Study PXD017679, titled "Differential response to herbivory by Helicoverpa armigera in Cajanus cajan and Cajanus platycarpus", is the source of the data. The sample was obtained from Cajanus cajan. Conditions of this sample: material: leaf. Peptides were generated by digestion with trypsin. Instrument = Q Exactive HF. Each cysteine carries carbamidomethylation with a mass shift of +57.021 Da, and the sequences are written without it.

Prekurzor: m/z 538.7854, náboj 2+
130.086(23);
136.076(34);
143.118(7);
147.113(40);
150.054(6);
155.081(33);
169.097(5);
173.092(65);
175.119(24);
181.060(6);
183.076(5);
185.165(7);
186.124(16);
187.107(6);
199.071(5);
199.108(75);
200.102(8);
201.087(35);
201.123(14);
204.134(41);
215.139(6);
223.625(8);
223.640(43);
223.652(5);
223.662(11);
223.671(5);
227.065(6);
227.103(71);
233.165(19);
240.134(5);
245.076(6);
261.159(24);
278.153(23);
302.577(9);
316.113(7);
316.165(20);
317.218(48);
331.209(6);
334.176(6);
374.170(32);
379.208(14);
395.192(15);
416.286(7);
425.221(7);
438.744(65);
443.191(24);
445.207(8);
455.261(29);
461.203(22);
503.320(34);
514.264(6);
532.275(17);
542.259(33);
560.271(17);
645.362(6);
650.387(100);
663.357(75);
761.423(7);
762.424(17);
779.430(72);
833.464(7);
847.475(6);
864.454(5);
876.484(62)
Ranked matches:
#1 AEPEFSVLGK (confidence 99%)
PTMs: none
Formula: C49H77N11O16
Calculated monoisotopic mass: 1075.5550 Da
Error: +1.2 ppm
Bond coverage: 8 of 9
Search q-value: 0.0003
Taxon: Cajanus cajan
Precursor neutral mass: 1075.556 Da
Peak identities: 130.086 = y1-NH3+, 147.113 = y1+, 173.092 = a2+, 183.076 = b2-H2O+, 186.124 = y2-H2O+, 187.107 = y2-NH3+, 199.108 = internal EP-CO, 201.087 = b2+, 204.134 = y2+, 227.103 = internal EP, 316.165 = internal FSV-H2O, 317.218 = y3+, 334.176 = internal FSV, 374.170 = internal PEF, 416.286 = y4+, 438.744 = y8++, 461.203 = internal PEFS, 503.320 = y5+, 560.271 = internal PEFSV, 650.387 = y6+, 761.423 = y7-H2O+, 779.430 = y7+, 876.484 = y8+
Apparently also in the isolation window: EDAVGNIFGR (2+), giving 175.119 = y1+, 245.076 = b2+, 316.113 = b3+, 379.208 = y3+, 663.357 = y6+, 762.424 = y7+, 833.464 = y8+